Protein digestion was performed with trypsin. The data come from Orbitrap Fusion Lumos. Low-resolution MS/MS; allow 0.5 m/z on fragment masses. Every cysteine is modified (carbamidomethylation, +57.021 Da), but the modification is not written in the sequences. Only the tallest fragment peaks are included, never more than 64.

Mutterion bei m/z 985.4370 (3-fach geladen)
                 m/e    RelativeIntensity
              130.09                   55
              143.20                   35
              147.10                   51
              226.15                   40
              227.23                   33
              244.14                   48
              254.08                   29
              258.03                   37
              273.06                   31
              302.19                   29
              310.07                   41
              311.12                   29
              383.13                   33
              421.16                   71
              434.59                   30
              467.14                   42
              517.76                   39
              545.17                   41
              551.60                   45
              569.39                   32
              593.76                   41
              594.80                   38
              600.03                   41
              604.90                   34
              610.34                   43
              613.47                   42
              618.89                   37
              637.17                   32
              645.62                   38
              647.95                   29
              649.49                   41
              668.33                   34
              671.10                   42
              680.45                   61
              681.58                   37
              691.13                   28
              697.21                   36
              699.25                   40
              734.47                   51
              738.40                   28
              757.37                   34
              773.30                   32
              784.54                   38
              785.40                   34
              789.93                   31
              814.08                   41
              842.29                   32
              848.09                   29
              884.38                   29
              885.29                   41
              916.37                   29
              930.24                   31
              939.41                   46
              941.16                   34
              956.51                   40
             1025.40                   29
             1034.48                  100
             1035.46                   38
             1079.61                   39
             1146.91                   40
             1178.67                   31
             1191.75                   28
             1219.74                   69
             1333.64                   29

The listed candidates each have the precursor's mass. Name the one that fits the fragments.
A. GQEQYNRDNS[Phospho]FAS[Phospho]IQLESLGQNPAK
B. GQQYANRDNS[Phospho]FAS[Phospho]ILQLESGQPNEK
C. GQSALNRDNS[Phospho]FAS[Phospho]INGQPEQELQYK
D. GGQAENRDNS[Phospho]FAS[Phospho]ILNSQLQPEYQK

C: GQSALNRDNS[Phospho]FAS[Phospho]INGQPEQELQYK. Matched b and y ions: 5 for A, 5 for B, 14 for C and 4 for D.

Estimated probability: 95%
Matched peaks:
147.10 y(1)
273.06 b(3)
310.07 y(2)
551.60 y(4)
680.45 y(5)
848.09 b(16)-H3PO4^2
916.37 y(15)^2
956.51 b(9)
1025.40 b(10)-H3PO4 or b(19)-H3PO4^2
1034.48 y(8)
1035.46 y(8) iso1
1219.74 y(10)
1333.64 y(11)